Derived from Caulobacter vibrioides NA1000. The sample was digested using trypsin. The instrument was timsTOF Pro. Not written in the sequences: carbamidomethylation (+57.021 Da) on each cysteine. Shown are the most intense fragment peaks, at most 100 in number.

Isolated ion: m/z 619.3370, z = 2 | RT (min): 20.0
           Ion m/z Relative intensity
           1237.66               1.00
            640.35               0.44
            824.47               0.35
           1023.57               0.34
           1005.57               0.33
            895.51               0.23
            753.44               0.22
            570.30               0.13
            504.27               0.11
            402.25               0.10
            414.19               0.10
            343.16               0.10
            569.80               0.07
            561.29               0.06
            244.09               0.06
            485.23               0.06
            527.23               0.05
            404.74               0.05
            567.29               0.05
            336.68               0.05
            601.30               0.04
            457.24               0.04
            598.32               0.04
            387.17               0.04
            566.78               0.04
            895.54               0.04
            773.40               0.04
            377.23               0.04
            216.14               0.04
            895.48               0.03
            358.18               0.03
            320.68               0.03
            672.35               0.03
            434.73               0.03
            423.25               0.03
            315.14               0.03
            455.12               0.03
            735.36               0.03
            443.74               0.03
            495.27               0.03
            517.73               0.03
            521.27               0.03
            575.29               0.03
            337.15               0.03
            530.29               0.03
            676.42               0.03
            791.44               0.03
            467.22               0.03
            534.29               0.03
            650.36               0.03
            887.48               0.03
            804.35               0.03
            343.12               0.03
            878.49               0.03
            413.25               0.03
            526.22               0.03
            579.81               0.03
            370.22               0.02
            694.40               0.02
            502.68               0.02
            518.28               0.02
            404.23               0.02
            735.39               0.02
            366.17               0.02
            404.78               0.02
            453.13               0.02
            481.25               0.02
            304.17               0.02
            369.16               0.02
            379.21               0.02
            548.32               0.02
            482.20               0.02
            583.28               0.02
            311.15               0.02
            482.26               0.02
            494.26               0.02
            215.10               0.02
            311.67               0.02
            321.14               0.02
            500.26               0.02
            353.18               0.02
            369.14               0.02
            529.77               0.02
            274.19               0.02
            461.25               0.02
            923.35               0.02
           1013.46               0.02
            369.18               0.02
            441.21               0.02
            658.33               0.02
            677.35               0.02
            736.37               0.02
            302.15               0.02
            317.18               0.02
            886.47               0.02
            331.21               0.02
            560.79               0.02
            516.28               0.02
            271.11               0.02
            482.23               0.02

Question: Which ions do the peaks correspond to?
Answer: b_2 (215.10) | int(DQ) (244.09) | y_2 (274.19) | y_6-H2O++ (311.67) | y_6++ (320.68) | y_3 (331.21) | b_3 (343.16) | y_7++ (377.23) | y_4 (402.25) | y_8-NH3++ (404.23) | b_4 (414.19) | a_5 (457.24) | b_5-H2O (467.22) | b_5 (485.23) | y_11-H2O++ (560.79) | y_11-NH3++ (561.29) | y_11++ (569.80) | b_6 (598.32) | y_6 (640.35) | b_7 (735.39) | y_7 (753.44) | y_8 (824.47) | y_9-NH3 (878.49) | y_9 (895.51) | y_10-H2O (1005.57) | y_10 (1023.57) | precursor (1237.66)

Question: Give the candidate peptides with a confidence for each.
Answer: VDQAALHTAGVR
Estimated probability: 99%

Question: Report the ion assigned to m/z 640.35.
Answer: m/z 640.35: y_6, the last 6 residues (HTAGVR), charge 1+.

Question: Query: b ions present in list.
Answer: b2, b3, b4, b5, b6 and b7.

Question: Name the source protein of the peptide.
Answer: PTS system, N-acetylglucosamine-specific IIBC component (CCNA_00458, A0A0H3C5G3), residues 544 to 555; number of other genes with the same peptide: 1.